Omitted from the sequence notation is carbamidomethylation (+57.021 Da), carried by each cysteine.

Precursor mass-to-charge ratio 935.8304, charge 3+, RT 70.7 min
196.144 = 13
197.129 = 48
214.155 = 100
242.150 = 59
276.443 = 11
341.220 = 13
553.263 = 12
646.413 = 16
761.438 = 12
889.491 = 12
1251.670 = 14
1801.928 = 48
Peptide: QLVDGGVVVHPGPDALQYAQDKIVMR
Certainty: 90%
Matched intensity: 80% | Stretches of unproven order: Q1-L2, D4-H10, P11-L16, Q17-A19, K22-R26
What each peak is: 214.155 (a(2)), 242.150 (b(2)), 1801.928 (y(16)), 646.413 (y(5)), 1251.670 (y(10)), 341.220 (b(3)), 553.263 (b(6)-NH3), 761.438 (y(6)), 889.491 (y(7))

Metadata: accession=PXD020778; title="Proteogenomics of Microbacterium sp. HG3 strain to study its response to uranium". Species: Microbacterium sp. Recorded for this sample: strain: HG3. The digestion used trypsin. What were the spectra measured on? Q Exactive HF.